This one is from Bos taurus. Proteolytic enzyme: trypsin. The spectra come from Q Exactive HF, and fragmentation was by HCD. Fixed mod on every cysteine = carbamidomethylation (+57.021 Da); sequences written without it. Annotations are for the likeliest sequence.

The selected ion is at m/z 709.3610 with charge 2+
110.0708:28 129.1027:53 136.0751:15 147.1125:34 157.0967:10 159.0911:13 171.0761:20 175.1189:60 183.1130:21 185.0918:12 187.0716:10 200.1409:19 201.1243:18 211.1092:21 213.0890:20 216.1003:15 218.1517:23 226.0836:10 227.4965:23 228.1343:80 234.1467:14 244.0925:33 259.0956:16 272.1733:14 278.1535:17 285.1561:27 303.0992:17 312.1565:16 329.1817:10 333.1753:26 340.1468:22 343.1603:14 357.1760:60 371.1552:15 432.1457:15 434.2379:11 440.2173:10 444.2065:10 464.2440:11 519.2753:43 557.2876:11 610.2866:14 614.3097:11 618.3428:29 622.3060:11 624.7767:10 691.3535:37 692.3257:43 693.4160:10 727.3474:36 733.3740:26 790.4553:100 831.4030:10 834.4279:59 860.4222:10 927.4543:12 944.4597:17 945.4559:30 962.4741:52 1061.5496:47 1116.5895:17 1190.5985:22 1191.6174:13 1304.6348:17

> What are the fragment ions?
y1-18 (129.1027), y1 (147.1125), int(DA) (187.0716), a2 (200.1409), y2-17 (201.1243), b2-17 (211.1092), y2 (218.1517), int(NE-18) (226.0836), b2 (228.1343), int(NE) (244.0925), a3 (329.1817), y3 (333.1753), b3-17 (340.1468), int(NEV) (343.1603), b3 (357.1760), int(VQTD) (444.2065), y5 (519.2753), y6 (618.3428), y7 (733.3740), y8 (834.4279), y9-18 (944.4597), y9-17 (945.4559), y9 (962.4741), y10 (1061.5496), y11 (1190.5985), y12 (1304.6348)

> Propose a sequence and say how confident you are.
#1 INEVQTDVSVDAK | 0.99

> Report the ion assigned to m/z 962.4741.
Ion: y9. m/z: 962.4741. Corresponds to the last 9 residues (QTDVSVDAK), charge 1+.

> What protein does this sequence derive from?
Twinfilin-1 (TWF1, Q56JV6), residues 159 to 171.

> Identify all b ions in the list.
b2 and b3.

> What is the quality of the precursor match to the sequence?
The mass error is -1.5 ppm, as the calculated m/z is 709.3621.